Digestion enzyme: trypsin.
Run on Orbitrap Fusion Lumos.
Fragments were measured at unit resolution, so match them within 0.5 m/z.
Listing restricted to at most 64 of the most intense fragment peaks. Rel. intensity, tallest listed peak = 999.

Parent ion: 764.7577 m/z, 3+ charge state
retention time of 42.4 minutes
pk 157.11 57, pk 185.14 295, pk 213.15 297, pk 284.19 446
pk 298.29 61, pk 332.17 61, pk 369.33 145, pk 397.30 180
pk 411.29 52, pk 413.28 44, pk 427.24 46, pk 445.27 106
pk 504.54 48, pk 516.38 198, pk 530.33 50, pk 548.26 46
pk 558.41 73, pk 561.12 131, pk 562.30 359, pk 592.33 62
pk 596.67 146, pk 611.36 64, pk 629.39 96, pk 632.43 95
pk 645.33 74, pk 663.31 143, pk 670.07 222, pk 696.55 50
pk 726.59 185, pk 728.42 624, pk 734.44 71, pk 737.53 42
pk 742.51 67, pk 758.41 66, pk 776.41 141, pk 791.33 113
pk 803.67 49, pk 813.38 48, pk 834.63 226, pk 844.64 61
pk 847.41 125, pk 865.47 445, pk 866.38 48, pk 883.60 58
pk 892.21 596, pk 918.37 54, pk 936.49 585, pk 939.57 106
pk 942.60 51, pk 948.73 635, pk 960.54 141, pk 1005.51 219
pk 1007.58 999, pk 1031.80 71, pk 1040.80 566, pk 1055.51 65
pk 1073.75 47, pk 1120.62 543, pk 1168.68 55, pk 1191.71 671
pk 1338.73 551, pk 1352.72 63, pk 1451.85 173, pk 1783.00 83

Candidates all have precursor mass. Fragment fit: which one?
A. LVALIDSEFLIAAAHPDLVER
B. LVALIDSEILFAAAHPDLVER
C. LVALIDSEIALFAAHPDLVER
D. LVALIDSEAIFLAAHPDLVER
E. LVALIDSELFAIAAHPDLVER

E

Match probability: 99%
Fragment ions:
157.11: y1-H2O
185.14: a2
213.15: b2
284.19: b3
369.33: a4
397.30: b4
504.54: y9²⁺
516.38: y4
561.12: y10²⁺
596.67: y11²⁺
670.07: y12²⁺ or b13-H2O²⁺
726.59: y13²⁺
728.42: y6
791.33: y14²⁺
834.63: y15²⁺
847.41: y7-H2O
865.47: y7
866.38: y7 iso1
892.21: y16²⁺
936.49: y8
939.57: y17-H2O²⁺
948.73: y17²⁺
1005.51: y18²⁺
1007.58: y9
1031.80: y19-H2O²⁺
1040.80: y19²⁺
1120.62: y10
1191.71: y11
1338.73: y12
1451.85: y13
1783.00: y16